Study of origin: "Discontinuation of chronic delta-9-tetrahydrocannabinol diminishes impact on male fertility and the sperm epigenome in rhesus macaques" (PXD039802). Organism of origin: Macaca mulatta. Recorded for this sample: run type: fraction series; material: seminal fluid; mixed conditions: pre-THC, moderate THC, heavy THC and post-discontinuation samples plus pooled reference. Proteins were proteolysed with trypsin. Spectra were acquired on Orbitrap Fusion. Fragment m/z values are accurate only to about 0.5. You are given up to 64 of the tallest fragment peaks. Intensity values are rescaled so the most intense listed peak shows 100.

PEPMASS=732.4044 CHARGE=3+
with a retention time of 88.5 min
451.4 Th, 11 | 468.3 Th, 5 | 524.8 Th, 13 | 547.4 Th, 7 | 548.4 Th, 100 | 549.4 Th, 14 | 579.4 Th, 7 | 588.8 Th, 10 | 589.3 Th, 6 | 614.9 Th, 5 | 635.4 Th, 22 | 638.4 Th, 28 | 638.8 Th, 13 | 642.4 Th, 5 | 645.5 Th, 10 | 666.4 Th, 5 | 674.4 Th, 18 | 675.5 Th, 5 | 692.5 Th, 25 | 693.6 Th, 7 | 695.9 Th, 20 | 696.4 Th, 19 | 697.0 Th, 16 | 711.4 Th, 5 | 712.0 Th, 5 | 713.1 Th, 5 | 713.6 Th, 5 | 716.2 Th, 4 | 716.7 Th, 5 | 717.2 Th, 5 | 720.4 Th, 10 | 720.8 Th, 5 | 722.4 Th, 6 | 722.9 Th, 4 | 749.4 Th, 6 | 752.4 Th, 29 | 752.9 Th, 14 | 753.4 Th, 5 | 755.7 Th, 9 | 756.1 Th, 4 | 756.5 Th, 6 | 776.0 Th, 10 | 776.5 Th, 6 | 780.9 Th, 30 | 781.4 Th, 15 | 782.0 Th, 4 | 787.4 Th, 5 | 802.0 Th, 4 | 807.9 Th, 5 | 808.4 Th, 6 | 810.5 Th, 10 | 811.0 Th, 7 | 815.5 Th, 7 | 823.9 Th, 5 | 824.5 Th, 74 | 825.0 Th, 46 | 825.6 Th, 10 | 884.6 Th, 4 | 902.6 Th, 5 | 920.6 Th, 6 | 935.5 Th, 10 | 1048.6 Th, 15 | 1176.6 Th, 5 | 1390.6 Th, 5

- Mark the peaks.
  y1 +K[+304.2071] = 451.4, y2 +P = 548.4, y3 +S = 635.4, y4 +G = 692.5, y6 +DL = 920.6, b4 = 749.4, b5 +W = 935.5, b6 +L = 1048.6, b6 2+ = 524.8, b7 +Q = 1176.6, b7 2+ = 588.8, b8 2+ +V = 638.4, b9 +D = 1390.6, b9 2+ = 695.9, b10 2+ +L = 752.4, b11 2+ +G = 780.9, b12 2+ +S = 824.5, y4-H2O = 674.4, b12-H2O 2+ = 815.5, y2 isotope = 549.4, y4 isotope = 693.6

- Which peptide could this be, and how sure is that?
  [+304.2071]-SNDQWLQVDLGSPK[+304.2071] (99%)

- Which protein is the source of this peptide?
  Lactadherin isoform a (MFGE8, G7MYS0), residues 284 to 297.

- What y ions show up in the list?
  y1, y2, y3, y4 and y6.

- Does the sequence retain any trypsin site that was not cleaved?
  None were missed.